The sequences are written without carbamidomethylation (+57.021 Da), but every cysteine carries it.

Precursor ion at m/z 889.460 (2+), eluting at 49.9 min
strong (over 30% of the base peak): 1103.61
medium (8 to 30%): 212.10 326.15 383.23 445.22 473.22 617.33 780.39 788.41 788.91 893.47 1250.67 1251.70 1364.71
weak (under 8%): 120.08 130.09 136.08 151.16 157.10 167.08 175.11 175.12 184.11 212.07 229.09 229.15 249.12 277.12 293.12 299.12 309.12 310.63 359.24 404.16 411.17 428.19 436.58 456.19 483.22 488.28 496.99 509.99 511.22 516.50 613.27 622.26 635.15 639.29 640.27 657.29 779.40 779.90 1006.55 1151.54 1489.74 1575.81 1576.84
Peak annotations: 175.12 y1+, 359.24 y3+, 488.28 y4+, 617.33 y5+, 780.39 y6+, 893.47 y7+, 1006.55 y8+, 1103.61 y9+, 1250.67 y10+, 1364.71 y11+, 1575.81 y13+, 788.41 y13++, 779.40 y13-H2O++, 779.90 y13-NH3++, 511.22 b5-NH3+, 175.11 a2+, 184.11 int PN-CO, 212.10 int PN, 229.09 int NN, 326.15 int PNN, 473.22 int PNNF, 120.08 imm F, 136.08 imm Y, 788.91 y13++ iso1
Call: TTPNNFPLLYEEALR (0.99)
PTMs: none | Elemental formula: C81H124N20O25 | Theoretical neutral mass: 1776.9046 Da | Matched intensity: 74% | Bond coverage: 11 of 14 | Protein match: Melanoma-associated antigen B4 (MAGEB4, O15481) | Organism: Homo sapiens | Order not fixed by the main ion series: P3-N4, A13-L14

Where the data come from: The sample comes from Homo sapiens. The experiment used HCD for fragmentation.